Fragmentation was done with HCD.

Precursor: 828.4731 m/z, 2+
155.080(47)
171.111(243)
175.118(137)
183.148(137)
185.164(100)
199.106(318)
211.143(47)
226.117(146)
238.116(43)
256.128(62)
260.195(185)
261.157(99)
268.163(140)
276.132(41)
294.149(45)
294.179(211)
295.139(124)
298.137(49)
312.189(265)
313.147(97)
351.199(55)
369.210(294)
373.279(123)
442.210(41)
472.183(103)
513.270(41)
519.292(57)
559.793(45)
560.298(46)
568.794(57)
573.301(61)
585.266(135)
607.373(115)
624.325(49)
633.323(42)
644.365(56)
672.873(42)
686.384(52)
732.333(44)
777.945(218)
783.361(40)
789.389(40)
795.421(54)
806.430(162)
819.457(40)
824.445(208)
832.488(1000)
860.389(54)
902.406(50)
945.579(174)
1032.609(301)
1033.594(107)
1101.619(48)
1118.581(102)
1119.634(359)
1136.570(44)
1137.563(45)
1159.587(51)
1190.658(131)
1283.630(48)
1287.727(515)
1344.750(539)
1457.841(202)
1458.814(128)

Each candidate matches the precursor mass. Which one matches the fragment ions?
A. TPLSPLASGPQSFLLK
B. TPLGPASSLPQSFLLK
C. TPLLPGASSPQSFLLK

B - TPLGPASSLPQSFLLK.

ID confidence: 99%
Fragment assignments:
* 260.195 = y2
* 373.279 = y3
* 607.373 = y5
* 832.488 = y7
* 945.579 = y8
* 1032.609 = y9
* 1119.634 = y10
* 1190.658 = y11
* 1287.727 = y12
* 644.365 = y12²⁺
* 1344.750 = y13
* 672.873 = y13²⁺
* 1457.841 = y14
* 777.945 = y15²⁺
* 199.106 = b2
* 312.189 = b3
* 369.210 = b4
* 624.325 = b7
* 824.445 = b9
* 1136.570 = b12
* 1101.619 = y10-H2O
* 294.179 = b3-H2O
* 351.199 = b4-H2O
* 519.292 = b6-H2O
* 806.430 = b9-H2O
* 1118.581 = b12-H2O
* 171.111 = a2
* 819.457 = precursor-H2O²⁺
* 155.080 = internal GP
* 183.148 = internal PL-CO
* 211.143 = internal PL
* 226.117 = internal PQ
* 238.116 = internal PAS-H2O
* 256.128 = internal PAS
* 261.157 = internal FL
* 268.163 = internal PLG
* 295.139 = internal PQS-H2O
* 313.147 = internal PQS
* 573.301 = internal PQSFL
* 686.384 = internal PQSFLL
* 1137.563 = b12 iso1